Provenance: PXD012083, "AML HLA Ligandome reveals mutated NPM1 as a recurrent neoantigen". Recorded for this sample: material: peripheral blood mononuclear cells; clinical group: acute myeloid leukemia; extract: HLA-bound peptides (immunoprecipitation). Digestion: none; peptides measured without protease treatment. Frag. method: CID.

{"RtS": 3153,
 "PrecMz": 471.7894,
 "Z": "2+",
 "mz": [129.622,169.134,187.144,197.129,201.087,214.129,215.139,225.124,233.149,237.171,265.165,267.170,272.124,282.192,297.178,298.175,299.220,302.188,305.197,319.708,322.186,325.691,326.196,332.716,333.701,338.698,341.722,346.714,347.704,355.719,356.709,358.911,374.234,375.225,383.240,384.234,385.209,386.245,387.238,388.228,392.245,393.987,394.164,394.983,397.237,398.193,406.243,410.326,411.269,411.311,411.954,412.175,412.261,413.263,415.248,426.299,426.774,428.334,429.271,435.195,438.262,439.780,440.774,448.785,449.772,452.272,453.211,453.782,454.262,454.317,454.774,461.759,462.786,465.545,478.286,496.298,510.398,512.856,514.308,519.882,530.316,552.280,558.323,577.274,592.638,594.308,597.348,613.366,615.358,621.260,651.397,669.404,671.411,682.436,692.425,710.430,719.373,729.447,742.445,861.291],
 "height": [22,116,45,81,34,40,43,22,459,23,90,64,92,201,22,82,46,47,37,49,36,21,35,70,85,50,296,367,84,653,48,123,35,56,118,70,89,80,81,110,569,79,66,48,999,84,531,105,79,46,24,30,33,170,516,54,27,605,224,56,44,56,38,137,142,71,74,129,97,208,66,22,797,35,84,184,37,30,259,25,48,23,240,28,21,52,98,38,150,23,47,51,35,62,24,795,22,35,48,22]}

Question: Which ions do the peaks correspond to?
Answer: y2 +TL (233.149) | y4 +PV (429.271) | y5 +T (530.316) | y7 +AK (729.447) | b2 +GR (214.129) | b4 +AK (413.263) | b5 +T (514.308) | b7 +PV (710.430) | b7^2 (355.719) | b8^2 +T (406.243) | y2-18 (215.139) | b5-18 (496.298) | b6-18^2 (297.178) | b7-18 (692.425) | b7-18^2 (346.714) | b8-18^2 (397.237) | a7 (682.436) | precursor-18^2 (462.786) | int(PV-28) (169.134) | int(PV) (197.129) | int(TPV) (298.175)

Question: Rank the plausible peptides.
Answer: {"GRAKTPVTL": 0.95}